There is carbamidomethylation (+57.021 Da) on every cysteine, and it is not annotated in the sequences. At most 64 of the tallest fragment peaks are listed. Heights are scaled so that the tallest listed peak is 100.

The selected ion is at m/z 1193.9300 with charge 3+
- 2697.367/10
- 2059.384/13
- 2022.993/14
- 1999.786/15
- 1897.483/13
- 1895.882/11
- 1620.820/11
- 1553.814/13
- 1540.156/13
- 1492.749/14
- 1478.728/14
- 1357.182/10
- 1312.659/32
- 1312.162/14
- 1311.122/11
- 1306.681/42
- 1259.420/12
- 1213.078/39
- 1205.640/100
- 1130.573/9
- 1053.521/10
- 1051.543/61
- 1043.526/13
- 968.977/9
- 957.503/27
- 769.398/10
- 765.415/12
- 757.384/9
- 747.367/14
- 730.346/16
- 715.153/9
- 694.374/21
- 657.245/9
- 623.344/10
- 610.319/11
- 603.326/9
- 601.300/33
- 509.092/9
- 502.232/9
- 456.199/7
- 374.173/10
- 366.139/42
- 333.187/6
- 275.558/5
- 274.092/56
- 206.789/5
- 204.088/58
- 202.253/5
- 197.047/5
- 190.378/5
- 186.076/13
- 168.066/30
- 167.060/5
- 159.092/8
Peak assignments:
  159.09 imm. W
  374.17 internal PFE
  502.23 b5-NH3+
  601.30 b6-NH3+
  603.33 y11++
  610.32 internal PPTSVQ
  623.34 y5+
  694.37 y6+
  730.35 b7-NH3+
  747.37 b7+
  765.42 y7+
  957.50 b9+
  1051.54 y19++
  1205.64 y11+
  1306.68 y12+
  1312.66 b12-H2O+
  1492.75 y13+
  1620.82 y14+
Match: ANYGLVEPIPFEFPPTSVQWTPETLAAFDLTK isolated at M+1 (confidence 85%)
PTMs: none | Chemical formula: C170H248N36O49 | Explained intensity: 45% | Precursor neutral mass: 3578.768 Da (M+1 peak) | Residues the ladder does not order: A1-E7, P8-I9, P10-F13, P14-V18, P22-L25, F28-K32

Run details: The sample under study is from Homo sapiens. Recorded for this sample: strain: HEK293T; material: virus-like particles; genotype: GAG-A20 (TNFAIP3) bait; treatment: TNF stimulation. Proteins were subjected to digestion with trypsin. Fragmentation type: HCD.